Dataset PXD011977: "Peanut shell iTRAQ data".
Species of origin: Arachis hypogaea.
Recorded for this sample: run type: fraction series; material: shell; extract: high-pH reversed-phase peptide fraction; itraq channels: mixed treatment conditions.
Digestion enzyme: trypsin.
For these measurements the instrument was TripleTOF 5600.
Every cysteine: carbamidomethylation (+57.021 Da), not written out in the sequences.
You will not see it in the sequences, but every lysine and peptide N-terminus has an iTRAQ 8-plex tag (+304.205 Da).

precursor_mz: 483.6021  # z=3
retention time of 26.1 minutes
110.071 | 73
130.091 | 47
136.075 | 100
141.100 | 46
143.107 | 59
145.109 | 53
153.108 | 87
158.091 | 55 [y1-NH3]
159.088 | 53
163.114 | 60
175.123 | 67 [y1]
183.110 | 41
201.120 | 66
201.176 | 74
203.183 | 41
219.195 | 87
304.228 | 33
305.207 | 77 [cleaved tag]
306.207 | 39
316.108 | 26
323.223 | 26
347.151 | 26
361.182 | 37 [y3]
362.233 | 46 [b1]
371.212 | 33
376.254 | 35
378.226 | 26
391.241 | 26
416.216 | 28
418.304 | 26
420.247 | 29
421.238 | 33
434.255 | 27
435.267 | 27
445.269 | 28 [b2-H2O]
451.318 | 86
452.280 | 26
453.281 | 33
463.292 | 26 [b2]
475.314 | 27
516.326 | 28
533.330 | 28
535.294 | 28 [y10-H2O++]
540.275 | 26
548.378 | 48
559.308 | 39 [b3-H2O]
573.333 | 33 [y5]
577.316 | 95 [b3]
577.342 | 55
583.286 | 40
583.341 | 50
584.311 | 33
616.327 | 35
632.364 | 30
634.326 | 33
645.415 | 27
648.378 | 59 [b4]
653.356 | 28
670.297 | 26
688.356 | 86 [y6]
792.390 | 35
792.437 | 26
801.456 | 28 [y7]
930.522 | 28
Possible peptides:
- GTNALDVLEGR | 99%
Modified residues: only the fixed ones; Chemical formula: C54[13C]7H105N18[15N]O21; Calculated mass: 1447.7938 Da; Share of listed intensity explained: 25%; Bond coverage: 8 of 10; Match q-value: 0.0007; Observed mass: 1447.784 Da; Residues the ladder does not order: V7-L8, E9-G10